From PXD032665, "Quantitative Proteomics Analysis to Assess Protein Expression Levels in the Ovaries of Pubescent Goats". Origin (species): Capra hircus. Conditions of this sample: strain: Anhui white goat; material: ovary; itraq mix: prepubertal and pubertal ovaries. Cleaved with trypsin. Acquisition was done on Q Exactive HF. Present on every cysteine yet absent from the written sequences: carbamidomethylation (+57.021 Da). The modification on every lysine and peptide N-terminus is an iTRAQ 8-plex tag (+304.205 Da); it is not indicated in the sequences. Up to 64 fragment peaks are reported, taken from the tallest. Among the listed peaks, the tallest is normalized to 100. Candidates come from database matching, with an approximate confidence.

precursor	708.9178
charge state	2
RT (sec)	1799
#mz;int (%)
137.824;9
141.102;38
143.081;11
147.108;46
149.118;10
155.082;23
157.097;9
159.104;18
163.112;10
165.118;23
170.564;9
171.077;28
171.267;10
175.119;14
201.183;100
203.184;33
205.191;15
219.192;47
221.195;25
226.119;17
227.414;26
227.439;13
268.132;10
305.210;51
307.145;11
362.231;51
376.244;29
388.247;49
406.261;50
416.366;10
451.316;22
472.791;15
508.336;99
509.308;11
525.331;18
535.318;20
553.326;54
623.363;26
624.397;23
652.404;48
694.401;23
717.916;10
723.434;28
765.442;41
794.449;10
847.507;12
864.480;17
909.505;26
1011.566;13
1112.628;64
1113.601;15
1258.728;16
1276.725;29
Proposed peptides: {"TFVAADGK": "almost certain, 99%"}
PTMs: only the fixed ones | Molecular formula: C50[13C]14H105N15[15N]2O18 | Monoisotopic mass: 1415.8234 Da | Bonds covered: 7 of 7 | Precursor neutral mass: 1415.821 Da
Fragment assignments: cleaved tag at 305.210, b1 at 406.261, y1 at 451.316, y2 at 508.336, a2 at 525.331, b2-H2O at 535.318, b2 at 553.326, y3 at 623.363, a3 at 624.397, b3 at 652.404, y4 at 694.401, b4 at 723.434, y5 at 765.442, b6 at 909.505, y7 at 1011.566